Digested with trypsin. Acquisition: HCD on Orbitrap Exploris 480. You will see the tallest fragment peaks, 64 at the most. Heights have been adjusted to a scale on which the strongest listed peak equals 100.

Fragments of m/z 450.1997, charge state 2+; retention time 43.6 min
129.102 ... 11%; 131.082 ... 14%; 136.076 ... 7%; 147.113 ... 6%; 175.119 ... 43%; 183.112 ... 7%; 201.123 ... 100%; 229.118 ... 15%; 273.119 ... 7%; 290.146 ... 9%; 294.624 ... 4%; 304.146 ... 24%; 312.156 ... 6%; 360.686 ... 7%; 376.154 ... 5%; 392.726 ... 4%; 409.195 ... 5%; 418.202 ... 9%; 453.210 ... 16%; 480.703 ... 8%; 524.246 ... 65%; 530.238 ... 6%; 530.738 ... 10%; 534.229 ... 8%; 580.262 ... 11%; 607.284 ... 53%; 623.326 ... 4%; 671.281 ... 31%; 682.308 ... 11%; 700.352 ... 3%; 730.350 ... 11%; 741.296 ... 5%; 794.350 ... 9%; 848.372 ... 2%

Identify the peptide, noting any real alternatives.
DLM(ox)AYDR
ID confidence: 0.99
Also possible: none found

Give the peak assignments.
175.119  y1
290.146  y2
453.210  y3
524.246  y4
671.281  y5
229.118  b2
376.154  b3
273.119  y2-NH3
607.284  y5-CH4SO
312.156  b3-CH4SO
201.123  a2
418.202  prec-CH4SO++
136.076  Y immonium

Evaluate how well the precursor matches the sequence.
With a calculated m/z of 450.2000, the error comes to -0.7 ppm.